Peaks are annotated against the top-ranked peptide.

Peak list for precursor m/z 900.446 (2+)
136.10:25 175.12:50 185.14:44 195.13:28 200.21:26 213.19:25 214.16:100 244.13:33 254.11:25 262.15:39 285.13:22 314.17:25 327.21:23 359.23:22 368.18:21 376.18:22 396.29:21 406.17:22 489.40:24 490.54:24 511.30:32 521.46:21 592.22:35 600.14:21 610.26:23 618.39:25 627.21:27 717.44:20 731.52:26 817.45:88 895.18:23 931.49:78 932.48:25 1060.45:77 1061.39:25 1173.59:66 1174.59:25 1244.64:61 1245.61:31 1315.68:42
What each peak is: b2 at 214.16, y6 at 817.45, y7 at 931.49, y8 at 1060.45, y9 at 1173.59, y10 at 1244.64, y1 at 175.12, y11 at 1315.68, y4 at 592.22, y10+i at 1245.61, y7+i at 932.48, y9+i at 1174.59, y8+i at 1061.39, b7-17 at 610.26, b3 at 327.21, y3 at 406.17
Leading candidate: VNIGTAALENPQWC[Carbamidomethyl]AR (0.99)
Formula: C77H122N24O24S
Share of listed intensity explained: 55%
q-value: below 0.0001
Neutral mass: 1798.877 Da
Order not fixed by the main ion series: V1-N2, G4-T5, P11-Q12, C14-A15

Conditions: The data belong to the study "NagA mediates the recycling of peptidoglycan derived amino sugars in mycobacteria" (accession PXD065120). Taxonomy: Mycolicibacterium smegmatis. Conditions of this sample: material: whole cells; medium: Middlebrook 7H9; time: mid-exponential phase (OD600 0.8); genotype: nagA deletion mutant. The digesting enzyme was trypsin. The measurements were made on Orbitrap Fusion. Fragment m/z values are accurate only to about 0.5.